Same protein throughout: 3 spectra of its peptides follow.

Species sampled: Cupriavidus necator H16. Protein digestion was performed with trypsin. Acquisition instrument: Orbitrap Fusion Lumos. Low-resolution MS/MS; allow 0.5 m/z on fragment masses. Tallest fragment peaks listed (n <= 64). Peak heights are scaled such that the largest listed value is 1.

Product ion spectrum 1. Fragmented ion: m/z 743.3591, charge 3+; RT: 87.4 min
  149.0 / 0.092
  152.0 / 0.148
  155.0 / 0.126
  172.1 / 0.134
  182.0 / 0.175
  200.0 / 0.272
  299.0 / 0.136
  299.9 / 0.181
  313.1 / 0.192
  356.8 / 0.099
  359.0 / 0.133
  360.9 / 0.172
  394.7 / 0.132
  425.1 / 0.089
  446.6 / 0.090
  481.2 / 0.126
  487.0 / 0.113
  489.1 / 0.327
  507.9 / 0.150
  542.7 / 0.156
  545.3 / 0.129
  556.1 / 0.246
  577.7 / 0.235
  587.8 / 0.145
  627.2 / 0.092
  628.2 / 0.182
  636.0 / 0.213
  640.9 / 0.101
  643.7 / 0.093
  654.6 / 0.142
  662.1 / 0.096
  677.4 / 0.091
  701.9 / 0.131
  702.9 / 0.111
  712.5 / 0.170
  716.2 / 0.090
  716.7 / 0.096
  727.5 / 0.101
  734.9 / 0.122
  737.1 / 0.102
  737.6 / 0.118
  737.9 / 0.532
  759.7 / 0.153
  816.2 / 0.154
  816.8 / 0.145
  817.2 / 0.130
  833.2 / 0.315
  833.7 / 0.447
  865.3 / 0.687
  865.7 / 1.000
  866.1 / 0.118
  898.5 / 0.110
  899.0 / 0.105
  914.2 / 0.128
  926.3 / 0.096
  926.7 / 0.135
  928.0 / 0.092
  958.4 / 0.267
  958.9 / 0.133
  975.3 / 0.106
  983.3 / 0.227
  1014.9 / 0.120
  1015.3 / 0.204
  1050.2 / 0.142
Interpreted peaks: 182.0 = b2-H2O, 200.0 = b2, 313.1 = b3, 481.2 = b5-H2O, 489.1 = y4, 628.2 = y12++, 701.9 = y13++, 734.9 = b14++, 737.6 = precursor-H2O+++, 816.8 = y15++, 865.7 = y16++, 958.4 = y18++, 1015.3 = y19++
Candidates, best first:
- QAIADPDDM[Oxidation]IEVPGVGDRGTR, 0.99

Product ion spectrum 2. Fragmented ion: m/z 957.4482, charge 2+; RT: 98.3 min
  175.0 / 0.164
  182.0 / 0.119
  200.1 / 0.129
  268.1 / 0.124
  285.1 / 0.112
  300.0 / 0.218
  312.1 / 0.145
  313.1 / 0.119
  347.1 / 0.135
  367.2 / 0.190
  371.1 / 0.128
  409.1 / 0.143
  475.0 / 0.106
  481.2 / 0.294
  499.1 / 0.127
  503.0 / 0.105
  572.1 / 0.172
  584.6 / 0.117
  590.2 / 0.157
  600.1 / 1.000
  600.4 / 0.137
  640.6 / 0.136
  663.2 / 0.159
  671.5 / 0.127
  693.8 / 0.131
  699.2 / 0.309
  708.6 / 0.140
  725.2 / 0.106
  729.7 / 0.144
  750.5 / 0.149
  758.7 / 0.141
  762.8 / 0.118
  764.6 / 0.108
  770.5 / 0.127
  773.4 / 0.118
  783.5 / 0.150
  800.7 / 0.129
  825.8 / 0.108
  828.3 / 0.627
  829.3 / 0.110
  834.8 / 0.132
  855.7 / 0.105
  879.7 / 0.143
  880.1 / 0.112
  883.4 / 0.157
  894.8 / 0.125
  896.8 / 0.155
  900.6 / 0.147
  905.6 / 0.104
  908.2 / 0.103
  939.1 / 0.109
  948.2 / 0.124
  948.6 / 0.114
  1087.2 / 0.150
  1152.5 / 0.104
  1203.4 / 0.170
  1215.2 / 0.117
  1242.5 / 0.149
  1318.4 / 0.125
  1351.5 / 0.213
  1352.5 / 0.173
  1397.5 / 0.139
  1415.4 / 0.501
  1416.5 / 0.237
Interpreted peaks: 175.0 = y1, 182.0 = b2-H2O, 200.1 = b2, 285.1 = a3, 347.1 = y3, 499.1 = b5, 503.0 = y5, 600.1 = y6, 699.2 = y7, 828.3 = y8, 829.3 = y8 iso1, 948.2 = precursor-H2O++, 1203.4 = y11, 1318.4 = y12, 1397.5 = y13-H2O, 1415.4 = y13, 1416.5 = y13 iso1
Candidates, best first:
- QAIADPDDM[Oxidation]IEVPGVGDR, 0.99

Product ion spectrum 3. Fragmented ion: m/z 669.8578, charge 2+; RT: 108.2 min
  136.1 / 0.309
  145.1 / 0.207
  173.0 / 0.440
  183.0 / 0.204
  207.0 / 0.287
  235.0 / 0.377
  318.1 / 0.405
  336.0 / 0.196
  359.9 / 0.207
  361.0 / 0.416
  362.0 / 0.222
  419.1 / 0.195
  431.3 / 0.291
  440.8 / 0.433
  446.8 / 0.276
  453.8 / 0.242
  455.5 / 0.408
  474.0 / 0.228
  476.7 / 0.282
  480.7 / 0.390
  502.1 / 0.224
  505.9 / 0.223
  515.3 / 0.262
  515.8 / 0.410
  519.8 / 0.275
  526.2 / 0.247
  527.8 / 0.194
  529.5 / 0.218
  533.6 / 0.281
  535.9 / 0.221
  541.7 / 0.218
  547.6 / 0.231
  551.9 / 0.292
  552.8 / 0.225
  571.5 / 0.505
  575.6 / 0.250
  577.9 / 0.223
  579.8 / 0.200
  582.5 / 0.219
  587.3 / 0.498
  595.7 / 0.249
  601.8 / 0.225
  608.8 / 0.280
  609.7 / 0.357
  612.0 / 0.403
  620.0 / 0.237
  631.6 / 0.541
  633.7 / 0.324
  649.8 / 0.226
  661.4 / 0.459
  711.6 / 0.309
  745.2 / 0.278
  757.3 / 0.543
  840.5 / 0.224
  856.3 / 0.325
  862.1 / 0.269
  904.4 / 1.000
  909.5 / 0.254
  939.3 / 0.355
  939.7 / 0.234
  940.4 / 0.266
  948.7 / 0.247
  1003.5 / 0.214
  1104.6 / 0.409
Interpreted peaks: 207.0 = a2, 235.0 = b2, 318.1 = b3-H2O, 336.0 = b3, 361.0 = y3, 474.0 = y4, 502.1 = y9++, 587.3 = y5, 757.3 = y7, 904.4 = y8, 1003.5 = y9, 1104.6 = y10
Candidates, best first:
- YATVM[Oxidation]GLLLEGR, 0.99

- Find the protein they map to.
  Cell division protein FtsA (ftsA, Q0K6M8).

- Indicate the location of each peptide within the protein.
  QAIADPDDMIEVPGVGDR (265-282), QAIADPDDMIEVPGVGDRGTR (265-285), YATVMGLLLEGR (368-379).

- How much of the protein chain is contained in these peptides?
  Coverage = 33/410 residues = 8%.